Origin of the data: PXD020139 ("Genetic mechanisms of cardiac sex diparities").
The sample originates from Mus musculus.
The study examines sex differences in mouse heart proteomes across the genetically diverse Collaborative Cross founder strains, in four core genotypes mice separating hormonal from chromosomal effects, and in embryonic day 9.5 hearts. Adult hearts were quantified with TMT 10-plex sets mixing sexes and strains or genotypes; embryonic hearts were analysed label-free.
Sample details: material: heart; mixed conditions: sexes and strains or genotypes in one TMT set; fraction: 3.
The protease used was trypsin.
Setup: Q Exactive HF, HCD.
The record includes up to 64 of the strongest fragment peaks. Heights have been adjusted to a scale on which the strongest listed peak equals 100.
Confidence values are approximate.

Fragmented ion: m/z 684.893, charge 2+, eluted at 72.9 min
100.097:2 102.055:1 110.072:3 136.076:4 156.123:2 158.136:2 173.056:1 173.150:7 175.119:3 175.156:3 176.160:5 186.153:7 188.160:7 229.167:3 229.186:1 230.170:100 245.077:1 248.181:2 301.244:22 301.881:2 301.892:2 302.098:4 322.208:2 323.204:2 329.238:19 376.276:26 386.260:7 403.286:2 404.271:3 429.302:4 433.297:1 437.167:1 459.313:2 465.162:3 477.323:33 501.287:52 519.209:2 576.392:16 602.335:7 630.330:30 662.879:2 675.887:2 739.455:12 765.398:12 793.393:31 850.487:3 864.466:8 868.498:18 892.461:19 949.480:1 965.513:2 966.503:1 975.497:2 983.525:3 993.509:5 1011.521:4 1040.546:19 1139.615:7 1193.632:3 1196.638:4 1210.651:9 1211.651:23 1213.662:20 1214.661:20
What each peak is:
m/z 376.276: y1
m/z 477.323: y2
m/z 576.392: y3
m/z 739.455: y4
m/z 868.498: y5
m/z 983.525: y6
m/z 1040.546: y7
m/z 329.238: b1
m/z 386.260: b2
m/z 501.287: b3
m/z 630.330: b4
m/z 793.393: b5
m/z 892.461: b6
m/z 993.509: b7
m/z 459.313: y2-18
m/z 850.487: y5-18
m/z 965.513: y6-18
m/z 966.503: y6-17
m/z 975.497: b7-18
m/z 301.244: a1
m/z 602.335: a4
m/z 765.398: a5
m/z 864.466: a6
m/z 675.887: prec-18^2+
m/z 173.056: internal-GN(+0.98)
m/z 245.077: internal-N(+0.98)E
m/z 302.098: internal-GN(+0.98)E
m/z 465.162: internal-GN(+0.98)EY
m/z 102.055: immonium E
m/z 136.076: immonium Y
m/z 230.170: cleaved tag
Peptide matches:
#1 (+229.16)-VGN(+0.98)EYVTK(+229.16) [confident]
Modified residues: a TMT 6/10/11-plex tag on the N-terminus, deamidation on N3 and a TMT 6/10/11-plex tag on K8
Formula: C56[13C]8H103N11[15N]2O19
Bonds covered: 7 of 7
Precursor neutral mass: 1367.771 Da
Residues the ladder does not order: none